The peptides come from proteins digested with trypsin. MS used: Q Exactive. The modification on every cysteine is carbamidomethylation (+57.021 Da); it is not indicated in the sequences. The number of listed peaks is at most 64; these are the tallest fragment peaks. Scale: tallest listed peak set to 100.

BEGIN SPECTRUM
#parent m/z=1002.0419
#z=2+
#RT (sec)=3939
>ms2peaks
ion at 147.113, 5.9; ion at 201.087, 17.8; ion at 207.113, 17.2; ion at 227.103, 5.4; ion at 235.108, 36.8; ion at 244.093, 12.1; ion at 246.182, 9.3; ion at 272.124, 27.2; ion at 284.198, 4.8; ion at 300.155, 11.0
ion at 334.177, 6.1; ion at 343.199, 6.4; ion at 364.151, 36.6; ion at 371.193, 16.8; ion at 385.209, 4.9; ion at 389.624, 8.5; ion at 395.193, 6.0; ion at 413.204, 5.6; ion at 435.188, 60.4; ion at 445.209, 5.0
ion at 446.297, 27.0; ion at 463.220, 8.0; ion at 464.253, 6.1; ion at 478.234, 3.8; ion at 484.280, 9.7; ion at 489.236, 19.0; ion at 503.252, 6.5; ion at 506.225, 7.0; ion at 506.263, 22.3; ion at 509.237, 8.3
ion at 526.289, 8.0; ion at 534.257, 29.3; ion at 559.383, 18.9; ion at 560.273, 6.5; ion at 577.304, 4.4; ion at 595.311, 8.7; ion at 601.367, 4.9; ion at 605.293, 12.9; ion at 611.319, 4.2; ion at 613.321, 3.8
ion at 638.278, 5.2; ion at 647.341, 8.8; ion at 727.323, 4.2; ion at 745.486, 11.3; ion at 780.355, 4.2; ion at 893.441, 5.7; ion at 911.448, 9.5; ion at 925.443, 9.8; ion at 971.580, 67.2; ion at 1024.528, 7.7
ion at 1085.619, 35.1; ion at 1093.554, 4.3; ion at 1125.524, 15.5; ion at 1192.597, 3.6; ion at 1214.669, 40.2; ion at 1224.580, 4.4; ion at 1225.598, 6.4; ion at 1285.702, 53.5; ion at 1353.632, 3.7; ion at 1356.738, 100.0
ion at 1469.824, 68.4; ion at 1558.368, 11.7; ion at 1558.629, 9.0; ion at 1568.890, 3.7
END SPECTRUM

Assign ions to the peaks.
147.113 y1+, 246.182 y2+, 446.297 y4+, 559.383 y5+, 745.486 y7+, 971.580 y9+, 1085.619 y10+, 1214.669 y11+, 1285.702 y12+, 1356.738 y13+, 1469.824 y14+, 1568.890 y15+, 235.108 b2+, 364.151 b3+, 435.188 b4+, 534.257 b5+, 647.341 b6+, 207.113 a2+, 506.263 a5+, 201.087 internal AE, 227.103 internal PE, 244.093 internal EN, 272.124 internal AEA, 284.198 internal AVI, 300.155 internal EAV, 371.193 internal AEAV, 385.209 internal IAAE, 413.204 internal PESV, 526.289 internal PESVI, 613.321 internal PESVIS

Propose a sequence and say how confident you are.
YAEAVIAAENPESVISIVK
Confidence: 99%

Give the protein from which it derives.
Cytosol non-specific dipeptidase (pepD, A0A0B7GWJ3, Treponema phagedenis), residues 259 to 277.

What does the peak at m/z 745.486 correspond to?
m/z 745.486 is assigned as y7+, that is, the last 7 residues (SVISIVK), charge 1+.

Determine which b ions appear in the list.
b2, b3, b4, b5 and b6.

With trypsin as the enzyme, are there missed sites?
No.